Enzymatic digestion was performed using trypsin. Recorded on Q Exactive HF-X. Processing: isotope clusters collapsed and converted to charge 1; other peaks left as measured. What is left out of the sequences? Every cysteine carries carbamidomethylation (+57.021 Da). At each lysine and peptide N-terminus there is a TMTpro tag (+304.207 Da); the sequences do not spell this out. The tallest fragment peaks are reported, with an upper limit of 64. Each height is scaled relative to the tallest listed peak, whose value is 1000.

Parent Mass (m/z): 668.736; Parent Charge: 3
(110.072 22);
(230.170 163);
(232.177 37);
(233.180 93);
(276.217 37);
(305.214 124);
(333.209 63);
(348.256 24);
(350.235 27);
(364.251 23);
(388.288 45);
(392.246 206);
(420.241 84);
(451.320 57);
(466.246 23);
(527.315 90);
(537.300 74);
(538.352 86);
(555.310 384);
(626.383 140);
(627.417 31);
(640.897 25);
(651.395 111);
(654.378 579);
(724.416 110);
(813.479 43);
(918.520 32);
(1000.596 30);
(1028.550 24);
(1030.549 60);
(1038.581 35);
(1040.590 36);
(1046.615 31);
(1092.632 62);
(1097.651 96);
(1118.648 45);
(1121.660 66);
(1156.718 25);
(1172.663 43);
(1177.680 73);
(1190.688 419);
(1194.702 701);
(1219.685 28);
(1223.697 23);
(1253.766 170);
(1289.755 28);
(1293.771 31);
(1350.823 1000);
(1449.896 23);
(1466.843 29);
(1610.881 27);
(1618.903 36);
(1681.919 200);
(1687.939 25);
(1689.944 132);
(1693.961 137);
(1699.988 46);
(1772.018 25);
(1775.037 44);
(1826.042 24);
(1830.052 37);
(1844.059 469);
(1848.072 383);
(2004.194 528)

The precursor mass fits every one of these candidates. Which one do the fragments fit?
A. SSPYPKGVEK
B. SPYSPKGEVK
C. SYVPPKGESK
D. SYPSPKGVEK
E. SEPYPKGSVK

The answer is SYVPPKGESK, option C. The number of matched b and y ions is 2 for A, 2 for B, 12 for C, 4 for D and 2 for E.

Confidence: 0.99
Ions assigned:
- cleaved tag, 305.21
- a1, 364.25
- b1, 392.25
- y1, 451.32
- a2, 527.32
- b2-H2O, 537.30
- y2, 538.35
- b2, 555.31
- a3, 626.38
- internal PPK, 627.42
- b6++, 640.90
- b3, 654.38
- y4, 724.42
- internal PPKGE, 813.48
- y5, 1156.72
- y6, 1253.77
- y7, 1350.82
- y8, 1449.90
- b8, 1466.84
- prec, 2004.19